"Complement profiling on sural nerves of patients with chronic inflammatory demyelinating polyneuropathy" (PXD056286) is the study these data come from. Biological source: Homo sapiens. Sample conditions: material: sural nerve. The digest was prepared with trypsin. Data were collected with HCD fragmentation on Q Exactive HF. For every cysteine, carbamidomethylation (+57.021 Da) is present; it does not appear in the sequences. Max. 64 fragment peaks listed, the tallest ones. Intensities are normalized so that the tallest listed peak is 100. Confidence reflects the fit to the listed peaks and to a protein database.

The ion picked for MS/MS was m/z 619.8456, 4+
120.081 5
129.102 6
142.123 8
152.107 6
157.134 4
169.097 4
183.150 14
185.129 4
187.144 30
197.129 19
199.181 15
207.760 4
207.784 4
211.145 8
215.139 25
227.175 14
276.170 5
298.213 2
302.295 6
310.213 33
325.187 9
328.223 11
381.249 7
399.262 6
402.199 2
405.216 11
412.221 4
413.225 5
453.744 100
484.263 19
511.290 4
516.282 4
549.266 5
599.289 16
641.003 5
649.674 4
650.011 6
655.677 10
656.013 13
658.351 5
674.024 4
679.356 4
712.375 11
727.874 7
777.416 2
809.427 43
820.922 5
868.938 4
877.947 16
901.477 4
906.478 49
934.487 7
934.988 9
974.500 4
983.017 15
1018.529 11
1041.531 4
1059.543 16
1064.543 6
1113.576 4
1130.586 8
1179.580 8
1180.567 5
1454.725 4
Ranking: {"LTLLAPLNSVFKDGTPPIDAHTR": "secure"}
Modified residues: none; Chemical formula: C112H182N30O33; Calculated monoisotopic mass: 2475.3486 Da; Precursor mass error: +1.9 ppm; Backbone bonds with an ion: 17 of 22; Measured neutral mass: 2475.353 Da
Identified fragments:
| m/z | ion |
|---|---|
| 120.081 | imm(F) |
| 157.134 | internal LA-CO |
| 169.097 | internal AP |
| 183.150 | internal PL-CO |
| 185.129 | internal LA |
| 187.144 | a2 |
| 197.129 | b2-H2O |
| 199.181 | internal LL-CO |
| 211.145 | internal PL |
| 215.139 | b2 |
| 227.175 | internal LL |
| 276.170 | y2 |
| 298.213 | internal LLA |
| 310.213 | b3-H2O |
| 325.187 | internal PLN |
| 328.223 | b3 |
| 399.262 | internal TLLA |
| 402.199 | internal KDGT |
| 405.216 | y7²⁺ |
| 412.221 | internal PLNS |
| 413.225 | y3 |
| 453.744 | y8²⁺ |
| 484.263 | y4 |
| 511.290 | internal PLNSV |
| 599.289 | y5 |
| 655.677 | y18³⁺ |
| 656.013 | y18³⁺ isotope |
| 658.351 | internal PLNSVF |
| 679.356 | y19³⁺ |
| 712.375 | y6 |
| 727.874 | y13²⁺ |
| 809.427 | y7 |
| 820.922 | y15²⁺ |
| 868.938 | y16-H2O²⁺ |
| 877.947 | y16²⁺ |
| 906.478 | y8 |
| 934.487 | y17²⁺ |
| 934.988 | y17²⁺ isotope |
| 974.500 | y18-NH3²⁺ |
| 983.017 | y18²⁺ |
| 1018.529 | y19²⁺ |
| 1064.543 | y10 |
| 1179.580 | y11 |
| 1454.725 | y13 |